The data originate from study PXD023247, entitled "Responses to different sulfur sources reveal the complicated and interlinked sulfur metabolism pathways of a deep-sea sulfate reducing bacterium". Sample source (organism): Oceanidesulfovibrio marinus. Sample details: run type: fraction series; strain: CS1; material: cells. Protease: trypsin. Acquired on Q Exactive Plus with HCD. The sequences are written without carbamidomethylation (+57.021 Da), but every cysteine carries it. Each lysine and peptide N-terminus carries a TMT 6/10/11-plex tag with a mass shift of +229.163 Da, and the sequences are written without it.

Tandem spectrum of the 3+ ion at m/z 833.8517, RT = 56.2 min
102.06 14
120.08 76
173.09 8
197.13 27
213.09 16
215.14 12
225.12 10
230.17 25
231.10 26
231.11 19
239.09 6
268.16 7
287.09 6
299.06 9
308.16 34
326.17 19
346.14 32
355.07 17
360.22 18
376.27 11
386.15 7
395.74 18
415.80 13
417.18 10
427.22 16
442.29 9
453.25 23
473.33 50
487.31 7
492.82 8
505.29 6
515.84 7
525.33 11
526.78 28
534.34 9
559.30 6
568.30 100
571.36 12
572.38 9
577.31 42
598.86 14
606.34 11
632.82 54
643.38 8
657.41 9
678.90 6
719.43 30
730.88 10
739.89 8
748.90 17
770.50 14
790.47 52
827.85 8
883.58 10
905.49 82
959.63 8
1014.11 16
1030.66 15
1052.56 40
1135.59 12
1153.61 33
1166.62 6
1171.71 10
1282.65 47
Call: SVAGLLLTTEAAIAEKPK (0.90)
Chemical formula: C105[13C]12H202N23[15N]3O32
Bond coverage: 10 of 17
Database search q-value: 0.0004
Protein: Chaperonin GroEL (groL, A0A6P1ZMB9)
Peptide ends: one end was not made by the enzyme
Residues the ladder does not order: S1-A3, G4-L5, T8-A12
Marked peaks: 102.06 imm(E); 230.17 tag ion; 376.27 y1; 415.80 y3^2; 473.33 y2; 487.31 b3; 515.84 y5^2; 572.38 y6^2; 657.41 b5; 770.50 b6; 827.85 parent-H2O^3; 883.58 b7; 959.63 y4; 1014.11 b16^2; 1030.66 y5